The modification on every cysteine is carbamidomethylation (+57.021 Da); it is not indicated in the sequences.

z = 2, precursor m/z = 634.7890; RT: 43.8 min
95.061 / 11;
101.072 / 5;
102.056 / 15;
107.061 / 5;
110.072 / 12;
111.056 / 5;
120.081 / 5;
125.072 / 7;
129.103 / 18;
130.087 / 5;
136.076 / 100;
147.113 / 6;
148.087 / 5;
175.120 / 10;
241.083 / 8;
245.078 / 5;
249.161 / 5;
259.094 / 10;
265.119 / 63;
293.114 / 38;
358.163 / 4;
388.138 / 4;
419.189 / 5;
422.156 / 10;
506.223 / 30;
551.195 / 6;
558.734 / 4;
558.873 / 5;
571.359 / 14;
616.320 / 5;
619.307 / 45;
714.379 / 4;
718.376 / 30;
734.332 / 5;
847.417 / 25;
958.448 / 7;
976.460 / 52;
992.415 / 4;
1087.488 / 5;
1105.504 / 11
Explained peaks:
102.06: Imm-E
136.08: Imm-Y
241.08: internal EE-H2O
245.08: y2-H2O
259.09: internal EE
265.12: a2
293.11: b2
358.16: internal EEV
388.14: internal EEE
419.19: y3
422.16: b3
506.22: y4
551.20: b4
619.31: y5
718.38: y6
847.42: y7
958.45: y8-H2O
976.46: y8
1087.49: y9-H2O
1105.50: y9
Leading candidate: YEEEVLSRED
Assignment confidence: very high
Not ruled out: none
Mods: none
Elemental formula: C53H81N13O23
Error: +5.2 ppm
Precursor neutral mass: 1267.563 Da

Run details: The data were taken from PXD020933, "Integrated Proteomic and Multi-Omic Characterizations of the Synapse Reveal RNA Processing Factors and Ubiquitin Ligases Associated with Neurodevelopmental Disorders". Organisms in this study: Homo sapiens and Mus musculus. The study maps the composition of the excitatory synapse by proteomics of postsynaptic density (PSD) preparations from human iPSC-derived induced neurons and third-trimester fetal human cortex. It also maps the interactors of the neurodevelopmental disorder proteins CUL3 and DDX3X by immunoprecipitation from adult mouse cortex, with IgG as control. Conditions of this sample: material: cortex; genotype: wild type; treatment: immunoprecipitation with anti-CUL3; time: adult; extract: immunoprecipitate. The proteins underwent trypsin digestion. Precursors were fragmented using HCD; instrument: Q Exactive.